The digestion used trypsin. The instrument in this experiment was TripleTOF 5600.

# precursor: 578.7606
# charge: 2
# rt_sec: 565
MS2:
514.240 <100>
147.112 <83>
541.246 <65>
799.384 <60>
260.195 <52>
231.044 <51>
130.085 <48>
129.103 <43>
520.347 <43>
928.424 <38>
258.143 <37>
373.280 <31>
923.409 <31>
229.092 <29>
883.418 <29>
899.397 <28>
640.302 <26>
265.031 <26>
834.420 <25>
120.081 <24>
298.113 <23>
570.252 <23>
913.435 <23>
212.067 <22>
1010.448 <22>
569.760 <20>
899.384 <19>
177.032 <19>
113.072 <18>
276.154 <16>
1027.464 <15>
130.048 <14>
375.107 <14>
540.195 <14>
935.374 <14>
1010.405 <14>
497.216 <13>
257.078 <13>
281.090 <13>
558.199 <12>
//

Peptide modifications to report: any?
Yes, this peptide carries glutathionylation on C3.

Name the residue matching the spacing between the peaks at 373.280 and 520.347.
The gap amounts to 147.067; the matching residue is phenylalanine (F) at residue mass 147.068.

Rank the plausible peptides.
NNC(+305.07)FLIK
ID confidence: high
Could also be: none

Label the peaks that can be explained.
  147.11 y1
  260.20 y2
  373.28 y3
  520.35 y4
  928.42 y5
  229.09 b2
  1010.41 b6
  129.10 y1-H2O
  130.09 y1-NH3
  212.07 b2-NH3
  120.08 immonium F